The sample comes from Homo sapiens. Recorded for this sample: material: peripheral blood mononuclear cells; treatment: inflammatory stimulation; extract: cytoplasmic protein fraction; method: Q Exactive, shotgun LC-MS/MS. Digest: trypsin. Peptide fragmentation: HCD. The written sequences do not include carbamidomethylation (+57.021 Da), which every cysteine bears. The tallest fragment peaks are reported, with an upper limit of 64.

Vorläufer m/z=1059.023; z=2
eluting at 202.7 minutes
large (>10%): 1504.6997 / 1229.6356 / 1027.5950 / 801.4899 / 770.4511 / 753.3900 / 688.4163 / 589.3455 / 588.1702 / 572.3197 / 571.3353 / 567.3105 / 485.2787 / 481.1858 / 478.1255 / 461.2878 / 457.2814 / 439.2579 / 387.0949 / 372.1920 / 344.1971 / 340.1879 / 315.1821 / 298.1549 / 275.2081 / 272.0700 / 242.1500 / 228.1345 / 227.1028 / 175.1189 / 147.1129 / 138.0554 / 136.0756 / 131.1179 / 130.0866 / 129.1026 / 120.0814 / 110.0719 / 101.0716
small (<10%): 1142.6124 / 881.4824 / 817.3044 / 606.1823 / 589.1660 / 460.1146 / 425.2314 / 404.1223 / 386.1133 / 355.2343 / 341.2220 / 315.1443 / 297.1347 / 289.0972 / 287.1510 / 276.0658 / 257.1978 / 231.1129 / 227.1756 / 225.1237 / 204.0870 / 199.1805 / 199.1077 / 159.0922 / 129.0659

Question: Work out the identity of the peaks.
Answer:
147.11	y1
275.21	y2
461.29	y3
589.35	y4
688.42	y5
801.49	y6
1027.60	y8
1142.61	y9
1504.70	y12
372.19	b3
485.28	b4
129.10	y1-H2O
130.09	y1-NH3
257.20	y2-H2O
571.34	y4-H2O
572.32	y4-NH3
231.11	a2
344.20	a3
457.28	a4
199.11	internal PE-CO
199.18	internal IL-CO
227.10	internal PE
227.18	internal IL
228.13	internal VQ
242.15	internal LQ
276.07	internal CD
287.15	internal QW-CO
289.10	internal QC
315.14	internal QW
315.18	internal WK
340.19	internal PEL
355.23	internal ILQ
404.12	internal QCD
439.26	internal PELV
478.13	internal CDSD
567.31	internal PELVQ
753.39	internal PELVQW
101.07	Q immonium
120.08	F immonium
159.09	W immonium

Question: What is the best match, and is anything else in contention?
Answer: (-17.03)-QFILQCDSDPELVQWKK (99%)

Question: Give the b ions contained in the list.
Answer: b3 and b4.